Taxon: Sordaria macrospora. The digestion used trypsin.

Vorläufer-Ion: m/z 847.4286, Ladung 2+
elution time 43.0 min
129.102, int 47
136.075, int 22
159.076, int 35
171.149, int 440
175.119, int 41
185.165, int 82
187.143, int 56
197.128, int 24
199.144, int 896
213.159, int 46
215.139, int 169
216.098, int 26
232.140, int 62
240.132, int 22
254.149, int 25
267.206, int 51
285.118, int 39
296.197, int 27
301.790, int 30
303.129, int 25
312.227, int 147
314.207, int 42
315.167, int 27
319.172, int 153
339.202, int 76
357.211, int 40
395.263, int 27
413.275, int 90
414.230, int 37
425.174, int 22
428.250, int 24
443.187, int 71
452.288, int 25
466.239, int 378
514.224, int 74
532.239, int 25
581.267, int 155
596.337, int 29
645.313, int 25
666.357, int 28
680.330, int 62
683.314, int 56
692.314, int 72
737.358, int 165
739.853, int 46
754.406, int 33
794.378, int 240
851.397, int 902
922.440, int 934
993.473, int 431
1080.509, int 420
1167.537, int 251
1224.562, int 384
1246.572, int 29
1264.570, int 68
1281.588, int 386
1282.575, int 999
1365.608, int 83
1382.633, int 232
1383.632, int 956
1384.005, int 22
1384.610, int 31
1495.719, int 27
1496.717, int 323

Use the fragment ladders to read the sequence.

Precursor: m/z 847.4286; charge: 2+; neutral mass: 1692.843 Da.

y series, C-terminal residue first, counted from water plus a proton (19.018):
y1 175.119: +156.101 = R
y2 232.140: +57.021 = G
y3 319.172: +87.032 = S
y4 466.239: +147.067 = F
y5 581.267: +115.028 = D
y6 680.330: +99.063 = V
y7 737.358: +57.028 = G
y8 794.378: +57.020 = G
y9 851.397: +57.019 = G
y10 922.440: +71.043 = A
y11 993.473: +71.033 = A
y12 1080.509: +87.036 = S
y13 1167.537: +87.028 = S
y14 1224.562: +57.025 = G
y15 1281.588: +57.026 = G
y16 1382.633: +101.045 = T
y17 1495.719: +113.086 = L/I
The whole peptide (MH+) lies 198.13 above the last y ion, matching maybe V + V

b series, reading in from the N-terminus, initial value a proton (1.007):
b2 199.144: +198.137 = maybe V + V
b3 312.227: +113.083 = L/I
b4 413.275: +101.048 = T

These singly charged ions give only part of the sequence: {198.137}LTGGSSAAGGGVDFSGR. Mass does not tell L from I, so L stands for either.

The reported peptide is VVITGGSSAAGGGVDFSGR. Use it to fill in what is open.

198.137 = VV (calculated 198.137)
Calculated mass 1692.843 Da; observed 1692.843 Da.

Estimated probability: 99%
Assignments: 922.440 y10 | 851.397 y9 | 199.144 b2 | 171.149 a2 | 993.473 y11 | 1080.509 y12 | 1281.588 y15 | 1224.562 y14 | 466.239 y4 | 1167.537 y13 | 794.378 y8 | 1382.633 y16 | 215.139 IT internal | 737.358 y7 | 581.267 y5 | 319.172 y3 | 312.227 b3 | 413.275 b4 | 1365.608 y16-NH3 | 185.165 VI-CO internal | 1264.570 y15-NH3 | 680.330 y6 | 232.140 y2 | 187.143 IT-CO internal | 739.853 y17-NH3++ | 213.159 VI internal | 314.207 VIT internal | 175.119 y1 | 159.076 TG internal | 754.406 b9-H2O | 596.337 b7-H2O | 296.197 VIT-H2O internal | 395.263 b4-H2O | 1495.719 y17 | 216.098 TGG internal | 303.129 TGGS internal | 452.288 b5-H2O | 532.239 y12-NH3++ | 197.128 IT-H2O internal